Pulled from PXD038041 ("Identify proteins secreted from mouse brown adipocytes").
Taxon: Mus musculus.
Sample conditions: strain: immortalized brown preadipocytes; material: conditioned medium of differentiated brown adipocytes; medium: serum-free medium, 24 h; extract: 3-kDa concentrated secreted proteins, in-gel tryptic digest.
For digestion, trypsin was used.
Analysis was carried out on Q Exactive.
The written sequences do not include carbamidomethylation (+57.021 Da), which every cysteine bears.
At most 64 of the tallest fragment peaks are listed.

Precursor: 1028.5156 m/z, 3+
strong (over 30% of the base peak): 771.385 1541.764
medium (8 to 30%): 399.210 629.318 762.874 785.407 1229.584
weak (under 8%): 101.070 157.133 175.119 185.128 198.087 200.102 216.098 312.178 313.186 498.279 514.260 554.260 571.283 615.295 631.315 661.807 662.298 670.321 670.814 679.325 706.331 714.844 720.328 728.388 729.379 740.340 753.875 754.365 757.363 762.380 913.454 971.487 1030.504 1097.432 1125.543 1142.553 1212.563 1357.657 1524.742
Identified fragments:
Imm-Q	101.07
y1	175.12
y2	312.18
int AIQ	313.19
y3	399.21
y4	498.28
y5	629.32
y6	728.39
y7	785.41
y8	971.49
y10	1142.55
ID: NQIGSVTEAIQACKLAQENGWGVMVSHR, 90%
Mods: only the fixed ones
Precursor mass error: +5.6 ppm
Intensity explained: 27%
Observed mass: 3082.525 Da
Peptide ends: one end was not made by the enzyme